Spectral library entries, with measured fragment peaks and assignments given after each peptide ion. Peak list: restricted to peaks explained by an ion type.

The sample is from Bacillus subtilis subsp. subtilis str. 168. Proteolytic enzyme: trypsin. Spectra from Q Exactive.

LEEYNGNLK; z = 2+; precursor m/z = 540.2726
102.0557	13	immonium E
129.1025	15	y1-H2O+
130.0865	6	y1-NH3+
136.0759	17	immonium Y
147.1127	10	y1+
172.0723	2	int(NG)
215.1393	100	a2+
243.1342	57	b2+
260.1971	8	y2+
286.1156	7	int(NGN)
372.1805	5	b3+
374.2435	3	y3+
399.1968	2	int(NGNL)
414.2331	2	y4-NH3+
431.2604	19	y4+
449.1747	2	int(YNGN)
528.2836	5	y5-NH3+
545.3054	24	y5+
691.3354	3	y6-NH3+
708.3688	32	y6+
819.4029	12	y7-H2O+
820.3923	4	y7-NH3+
837.4105	57	y7+
948.4362	11	y8-H2O+
966.4509	30	y8+
Match confidence: almost certain, 99%

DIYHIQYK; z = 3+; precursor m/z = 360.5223
110.0717	30	immonium H
129.1027	38	y1-H2O+
130.0867	20	y1-NH3+
136.0761	47	immonium Y
147.1133	34	y1+
201.1241	100	a2+
223.1551	7	int(HI-CO)
242.1501	8	int(IQ)
251.1506	6	int(HI)
273.1343	10	int(YH-CO)
301.1306	33	int(YH)
310.1773	17	y2+
336.1812	4	y5-NH3++
414.2142	5	int(IYH)
417.7127	3	y6-NH3++
420.2252	5	y3-H2O+
421.2094	9	y3-NH3+
438.2353	6	y3+
542.2723	4	int(YHIQ)
551.3179	25	y4+
688.3812	63	y5+
851.4459	20	y6+
Match confidence: almost certain, 99%